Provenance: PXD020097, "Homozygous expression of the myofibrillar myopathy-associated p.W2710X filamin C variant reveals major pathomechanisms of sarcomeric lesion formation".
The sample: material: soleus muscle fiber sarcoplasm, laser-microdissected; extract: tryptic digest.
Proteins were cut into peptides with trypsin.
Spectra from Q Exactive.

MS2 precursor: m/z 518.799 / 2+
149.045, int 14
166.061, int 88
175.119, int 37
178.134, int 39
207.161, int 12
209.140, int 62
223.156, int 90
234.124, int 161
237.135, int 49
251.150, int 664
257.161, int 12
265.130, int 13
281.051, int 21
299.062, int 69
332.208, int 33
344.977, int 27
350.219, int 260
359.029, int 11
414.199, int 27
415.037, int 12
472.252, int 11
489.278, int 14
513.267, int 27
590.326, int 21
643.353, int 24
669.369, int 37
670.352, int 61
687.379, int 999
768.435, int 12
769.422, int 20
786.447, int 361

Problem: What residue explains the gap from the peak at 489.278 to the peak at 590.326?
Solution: The peaks are 101.048 apart, matching threonine (T) with residue mass 101.048.

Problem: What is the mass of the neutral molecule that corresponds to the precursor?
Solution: The m/z less the proton mass (1.00728), all multiplied by 2, is 1035.583 Da.

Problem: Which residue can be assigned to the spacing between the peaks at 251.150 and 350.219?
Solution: Delta = 99.069; match: valine (V) (residue mass 99.068).

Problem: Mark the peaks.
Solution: 175.119 = y1 +R; 489.278 = y4 +SQV; 590.326 = y5 +T; 687.379 = y6 +P; 786.447 = y7 +V; 251.150 = b2 +LH; 350.219 = b3 +V; 257.161 = y2-NH3; 472.252 = y4-NH3; 669.369 = y6-H2O; 670.352 = y6-NH3; 768.435 = y7-H2O; 769.422 = y7-NH3; 332.208 = b3-H2O; 223.156 = a2; 209.140 = internal HV-CO; 237.135 = internal HV; 414.199 = internal PTSQ; 513.267 = internal PTSQV

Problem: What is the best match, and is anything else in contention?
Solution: LHVPTSQVR
Assignment confidence: 99%